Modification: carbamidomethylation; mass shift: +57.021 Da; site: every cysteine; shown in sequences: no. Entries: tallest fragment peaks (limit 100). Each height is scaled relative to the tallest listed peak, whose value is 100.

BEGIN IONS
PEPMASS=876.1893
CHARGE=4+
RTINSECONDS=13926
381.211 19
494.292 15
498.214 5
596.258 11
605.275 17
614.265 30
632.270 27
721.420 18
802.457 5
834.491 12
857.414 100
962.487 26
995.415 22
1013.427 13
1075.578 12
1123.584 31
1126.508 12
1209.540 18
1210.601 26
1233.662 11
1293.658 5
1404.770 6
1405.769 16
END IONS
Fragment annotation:
381.211,y3
494.292,y4
721.420,y6
1404.770,y13
1013.427,b10
1126.508,b11
995.415,b10-H2O
498.214,b10-H2O++
1209.540,b12-H2O
605.275,b12-H2O++
Proposed sequence: DSVHGPFDGTITIDEANNTITANGNLIQVIYAK - toss-up

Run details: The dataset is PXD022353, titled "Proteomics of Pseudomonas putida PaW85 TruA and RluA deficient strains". The sample originates from Pseudomonas putida KT2440. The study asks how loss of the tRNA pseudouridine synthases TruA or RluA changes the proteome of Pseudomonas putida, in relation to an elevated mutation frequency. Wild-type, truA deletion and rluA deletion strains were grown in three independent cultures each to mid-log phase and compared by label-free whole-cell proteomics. Recorded for this sample: strain: PaW85 (KT2440 isogenic); material: whole cells; genotype: wild type; medium: M9 glucose + casamino acids; time: mid-log phase. The proteins were cleaved with trypsin. Instrument of acquisition: LTQ Orbitrap XL.